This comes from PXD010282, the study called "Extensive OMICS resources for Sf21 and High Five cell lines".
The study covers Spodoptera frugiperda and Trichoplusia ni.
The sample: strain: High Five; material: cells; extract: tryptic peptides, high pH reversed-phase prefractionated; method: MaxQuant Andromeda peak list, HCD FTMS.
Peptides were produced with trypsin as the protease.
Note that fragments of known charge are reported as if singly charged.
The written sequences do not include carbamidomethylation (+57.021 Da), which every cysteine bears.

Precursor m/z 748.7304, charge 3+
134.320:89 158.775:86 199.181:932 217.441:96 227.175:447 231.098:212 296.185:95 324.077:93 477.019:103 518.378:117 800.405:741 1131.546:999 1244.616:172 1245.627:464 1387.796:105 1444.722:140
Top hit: LIITETESLLTETPHTNGFK (90%)
Mods: none | Matched intensity: 74% | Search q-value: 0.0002 | Protein: Nesprin-1-like isoform X1 (LOC113497210, A0A7E5VVT2) | Position in protein: 12580-12599 | Observed mass: 2243.169 Da
Peaks accounted for: 1131.55 -> y_10; 199.18 -> a_2; 800.41 -> y_7; 227.18 -> b_2; 231.10 -> internal TE; 1244.62 -> y_11; 1444.72 -> y_13